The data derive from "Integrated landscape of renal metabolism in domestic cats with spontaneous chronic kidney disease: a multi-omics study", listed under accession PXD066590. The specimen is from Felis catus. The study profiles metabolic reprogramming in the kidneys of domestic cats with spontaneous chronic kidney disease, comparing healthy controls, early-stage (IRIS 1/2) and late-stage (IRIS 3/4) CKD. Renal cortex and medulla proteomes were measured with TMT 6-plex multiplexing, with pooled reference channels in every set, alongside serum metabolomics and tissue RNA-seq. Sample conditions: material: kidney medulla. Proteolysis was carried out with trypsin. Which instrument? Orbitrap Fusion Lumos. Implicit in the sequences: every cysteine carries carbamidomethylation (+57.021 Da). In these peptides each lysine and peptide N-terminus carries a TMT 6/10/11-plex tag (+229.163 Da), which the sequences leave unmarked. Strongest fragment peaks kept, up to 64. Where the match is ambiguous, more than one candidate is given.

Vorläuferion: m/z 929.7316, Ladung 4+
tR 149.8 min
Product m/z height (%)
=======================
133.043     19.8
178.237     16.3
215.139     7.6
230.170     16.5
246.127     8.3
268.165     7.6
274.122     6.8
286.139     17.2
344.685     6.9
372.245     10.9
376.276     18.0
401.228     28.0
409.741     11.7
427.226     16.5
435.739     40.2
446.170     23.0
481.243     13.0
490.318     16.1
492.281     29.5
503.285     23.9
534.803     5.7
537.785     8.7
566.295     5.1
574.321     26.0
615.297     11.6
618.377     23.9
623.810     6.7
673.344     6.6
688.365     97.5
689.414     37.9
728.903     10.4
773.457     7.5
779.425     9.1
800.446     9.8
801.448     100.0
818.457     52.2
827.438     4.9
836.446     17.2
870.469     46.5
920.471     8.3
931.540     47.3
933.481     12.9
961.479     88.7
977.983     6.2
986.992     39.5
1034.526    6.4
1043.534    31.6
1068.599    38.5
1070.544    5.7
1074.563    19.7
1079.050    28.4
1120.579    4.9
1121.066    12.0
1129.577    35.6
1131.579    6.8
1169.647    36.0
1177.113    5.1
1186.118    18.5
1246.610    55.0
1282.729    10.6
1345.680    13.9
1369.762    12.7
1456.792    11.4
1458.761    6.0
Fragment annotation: [(376.276, "y1"), (490.318, "y2"), (618.377, "y3"), (689.414, "y4"), (818.457, "y5"), (931.540, "y6"), (1068.599, "y7"), (534.803, "y7 2+"), (1169.647, "y8"), (1282.729, "y9"), (1369.762, "y10"), (1456.792, "y11"), (728.903, "y11 2+"), (779.425, "y12 2+"), (836.446, "y13 2+"), (986.992, "y16 2+"), (1043.534, "y17 2+"), (1079.050, "y18 2+"), (1129.577, "y19 2+"), (1186.118, "y20 2+"), (372.245, "b2"), (503.285, "b3"), (574.321, "b4"), (688.365, "b5"), (801.448, "b6"), (961.479, "b7"), (1074.563, "b8"), (1131.579, "b9"), (1246.610, "b10"), (1345.680, "b11"), (1458.761, "b12"), (800.446, "y5-H2O"), (827.438, "y13-H2O 2+"), (920.471, "y15-H2O 2+"), (977.983, "y16-H2O 2+"), (1034.526, "y17-H2O 2+"), (1070.544, "y18-NH3 2+"), (1120.579, "y19-H2O 2+"), (1121.066, "y19-NH3 2+"), (1177.113, "y20-H2O 2+"), (773.457, "a6"), (933.481, "a7"), (215.139, "IT internal"), (246.127, "LC-CO internal"), (274.122, "LC internal"), (286.139, "IGD internal"), (446.170, "CIGD internal"), (481.243, "THLE internal"), (133.043, "immonium C(cam)"), (230.170, "whole tag")]
Shortlist: {"AAMANLCIGDVITAIDGENTSSLTHLEAQNK": "almost certain, 99%"}
PTMs: only the fixed ones
Theoretical neutral mass: 3714.8963 Da
Share of listed intensity explained: 83%
Bonds covered: 27 of 30
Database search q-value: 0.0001
From protein: PDZ and LIM domain 1 (PDLIM1, A0ABI7XWP8)
Observed mass: 3714.897 Da
Order not fixed by the main ion series: A1-A2, D16-E18